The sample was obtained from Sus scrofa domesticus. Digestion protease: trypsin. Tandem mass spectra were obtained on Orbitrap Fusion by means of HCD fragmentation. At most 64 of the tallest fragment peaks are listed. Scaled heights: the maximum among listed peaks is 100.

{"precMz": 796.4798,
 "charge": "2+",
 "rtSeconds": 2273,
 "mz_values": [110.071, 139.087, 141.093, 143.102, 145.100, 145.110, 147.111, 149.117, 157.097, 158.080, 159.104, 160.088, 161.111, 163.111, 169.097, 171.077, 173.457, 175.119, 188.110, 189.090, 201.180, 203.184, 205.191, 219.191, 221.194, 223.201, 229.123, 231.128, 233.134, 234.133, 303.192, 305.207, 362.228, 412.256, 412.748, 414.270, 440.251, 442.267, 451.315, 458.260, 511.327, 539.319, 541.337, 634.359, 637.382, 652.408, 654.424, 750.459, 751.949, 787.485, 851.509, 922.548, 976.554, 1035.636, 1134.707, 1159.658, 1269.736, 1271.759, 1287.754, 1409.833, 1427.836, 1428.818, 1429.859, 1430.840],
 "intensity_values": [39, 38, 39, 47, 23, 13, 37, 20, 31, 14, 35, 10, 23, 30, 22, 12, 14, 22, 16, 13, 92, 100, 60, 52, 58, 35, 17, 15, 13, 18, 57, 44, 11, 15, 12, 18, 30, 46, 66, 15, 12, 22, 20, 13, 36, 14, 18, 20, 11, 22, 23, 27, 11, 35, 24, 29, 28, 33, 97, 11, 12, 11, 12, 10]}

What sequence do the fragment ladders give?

Given a precursor m/z of 796.4798 and a charge of 2+, the neutral mass equals 1590.945 Da.

y series, C-terminal end first, starting from the mass of water plus a proton (19.018):
y1 451.315: +432.297 = K(+304.21)
y ion 637.382: +186.067 = a gap that fits W, or A + D, or E + G (order open)
y ion 750.459: +113.077 = L/I
y ion 851.509: +101.050 = T
y ion 922.548: +71.039 = A
y ion 1035.636: +113.088 = L/I
y ion 1134.707: +99.071 = V
From the last y ion to the intact peptide (MH+): 457.25 = H(+15.99) with the terminal +304.21

What the steps support is (+304.21)-H(+15.99)VLATL<gap 186.067>K(+304.21); they leave the rest open. L = Leu or Ile.

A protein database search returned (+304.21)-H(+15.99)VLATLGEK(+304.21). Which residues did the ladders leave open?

GE accounts for the 186.067 gap (calc. 186.064).
Calculated mass 1590.955 Da; observed 1590.945 Da.

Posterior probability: 0.90
Ions assigned:
y1: 451.315
Imm-H: 110.071
y3: 637.382
y7: 1035.636
y6: 922.548
y8: 1134.707
y5: 851.509
b2-H2O: 539.319
parent-H2O^2: 787.485
y4: 750.459
b1: 458.260
b3-H2O: 652.408
b5-H2O^2: 412.748
b4-H2O^2: 362.228